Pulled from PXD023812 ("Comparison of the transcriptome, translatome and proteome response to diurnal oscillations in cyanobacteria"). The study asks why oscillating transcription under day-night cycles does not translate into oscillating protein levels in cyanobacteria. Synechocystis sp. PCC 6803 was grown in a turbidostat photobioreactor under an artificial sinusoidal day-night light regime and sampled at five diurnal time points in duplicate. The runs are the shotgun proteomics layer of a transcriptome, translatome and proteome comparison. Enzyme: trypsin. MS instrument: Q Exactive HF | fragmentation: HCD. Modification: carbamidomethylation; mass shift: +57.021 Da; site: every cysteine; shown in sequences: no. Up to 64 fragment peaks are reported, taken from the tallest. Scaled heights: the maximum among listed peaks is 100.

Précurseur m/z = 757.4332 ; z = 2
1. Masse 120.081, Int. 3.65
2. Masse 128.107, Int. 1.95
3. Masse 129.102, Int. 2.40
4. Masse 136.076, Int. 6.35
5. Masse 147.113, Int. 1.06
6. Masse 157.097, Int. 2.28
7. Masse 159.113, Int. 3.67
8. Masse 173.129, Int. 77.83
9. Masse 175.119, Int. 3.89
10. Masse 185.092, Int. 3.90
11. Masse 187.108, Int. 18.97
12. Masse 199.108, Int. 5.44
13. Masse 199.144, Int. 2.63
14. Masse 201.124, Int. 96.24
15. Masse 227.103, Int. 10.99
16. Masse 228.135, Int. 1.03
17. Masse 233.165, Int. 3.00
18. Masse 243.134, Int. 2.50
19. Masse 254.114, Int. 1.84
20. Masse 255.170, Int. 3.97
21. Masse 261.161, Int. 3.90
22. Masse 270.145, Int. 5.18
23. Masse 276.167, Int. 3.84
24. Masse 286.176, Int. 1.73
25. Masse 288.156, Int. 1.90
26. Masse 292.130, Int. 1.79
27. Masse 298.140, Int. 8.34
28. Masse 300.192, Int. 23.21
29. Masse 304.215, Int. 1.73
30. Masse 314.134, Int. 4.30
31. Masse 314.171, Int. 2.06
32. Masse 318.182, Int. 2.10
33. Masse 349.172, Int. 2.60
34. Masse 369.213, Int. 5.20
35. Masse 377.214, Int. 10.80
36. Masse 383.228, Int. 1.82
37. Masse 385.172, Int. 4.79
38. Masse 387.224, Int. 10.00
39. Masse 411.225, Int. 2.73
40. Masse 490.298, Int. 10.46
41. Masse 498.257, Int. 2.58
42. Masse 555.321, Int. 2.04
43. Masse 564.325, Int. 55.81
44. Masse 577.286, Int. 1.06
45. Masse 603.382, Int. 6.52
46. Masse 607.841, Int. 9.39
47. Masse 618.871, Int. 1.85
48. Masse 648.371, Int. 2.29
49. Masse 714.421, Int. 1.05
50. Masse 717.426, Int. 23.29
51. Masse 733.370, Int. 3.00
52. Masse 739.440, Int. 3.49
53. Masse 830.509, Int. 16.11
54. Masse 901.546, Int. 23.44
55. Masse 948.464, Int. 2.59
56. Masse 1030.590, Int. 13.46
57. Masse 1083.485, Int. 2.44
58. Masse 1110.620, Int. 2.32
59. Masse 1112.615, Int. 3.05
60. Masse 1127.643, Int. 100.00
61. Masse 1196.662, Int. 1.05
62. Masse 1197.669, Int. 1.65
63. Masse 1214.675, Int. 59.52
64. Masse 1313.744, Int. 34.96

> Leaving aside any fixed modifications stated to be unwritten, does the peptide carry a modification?
No, none.

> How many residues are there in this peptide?
Number of residues: 14.

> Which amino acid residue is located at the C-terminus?
Arginine, written R.

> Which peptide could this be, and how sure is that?
TVVSPEAINLLTTR
Estimated probability: 0.99

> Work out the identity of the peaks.
157.097: internal SP-CO; 159.113: internal VS-CO; 173.129: a2; 175.119: y1; 185.092: internal SP; 187.108: internal VS; 199.108: internal PE-CO; 199.144: internal VV; 201.124: b2; 227.103: internal PE; 228.135: internal IN; 276.167: y2; 286.176: internal VVS; 298.140: internal PEA; 300.192: b3; 314.134: internal SPE; 314.171: internal EAI; 369.213: b4-H2O; 377.214: y3; 383.228: internal VVSP; 385.172: internal SPEA; 387.224: b4; 411.225: internal PEAI; 490.298: y4; 555.321: y10-H2O^2; 564.325: y10^2; 603.382: y5; 607.841: y11^2; 648.371: y12-H2O^2; 717.426: y6; 830.509: y7; 901.546: y8; 1030.590: y9; 1110.620: y10-NH3; 1127.643: y10; 1196.662: y11-H2O; 1214.675: y11; 1313.744: y12
Probably co-isolated: FLVNEVQTVYQSQGVDISDK, charge 3, m/z 757.05; its peaks: 147.113: y1; 261.161: b2; 349.172: y3; 577.286: y5; 733.370: y7; 948.464: y9